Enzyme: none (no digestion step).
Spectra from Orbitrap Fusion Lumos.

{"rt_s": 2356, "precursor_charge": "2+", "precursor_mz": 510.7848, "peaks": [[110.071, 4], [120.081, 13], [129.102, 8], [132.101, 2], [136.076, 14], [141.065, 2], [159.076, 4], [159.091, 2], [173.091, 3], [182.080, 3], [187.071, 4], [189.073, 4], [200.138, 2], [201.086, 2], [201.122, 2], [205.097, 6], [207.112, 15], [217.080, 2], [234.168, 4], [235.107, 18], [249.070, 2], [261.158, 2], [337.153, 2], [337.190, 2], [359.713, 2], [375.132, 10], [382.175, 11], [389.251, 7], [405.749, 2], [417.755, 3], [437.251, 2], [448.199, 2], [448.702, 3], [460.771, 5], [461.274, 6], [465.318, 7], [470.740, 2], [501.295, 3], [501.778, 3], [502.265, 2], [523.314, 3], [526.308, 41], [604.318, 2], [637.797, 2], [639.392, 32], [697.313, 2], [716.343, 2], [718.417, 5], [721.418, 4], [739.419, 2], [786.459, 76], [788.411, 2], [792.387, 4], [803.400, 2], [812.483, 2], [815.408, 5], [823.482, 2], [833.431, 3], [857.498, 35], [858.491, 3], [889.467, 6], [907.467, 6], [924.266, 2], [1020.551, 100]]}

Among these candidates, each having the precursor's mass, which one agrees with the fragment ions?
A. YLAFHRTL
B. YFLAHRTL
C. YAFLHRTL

YAFLHRTL, listed as C.

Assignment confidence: 99%
Peaks accounted for: immonium H at 110.07; immonium F at 120.08; y1 at 132.10; immonium Y at 136.08; a2 at 207.11; b2 at 235.11; int(FL) at 261.16; b3 at 382.18; y3 at 389.25; prec-H2O^2 at 501.78; y4 at 526.31; y5 at 639.39; y6 at 786.46; b6 at 788.41; y7 at 857.50; b7 at 889.47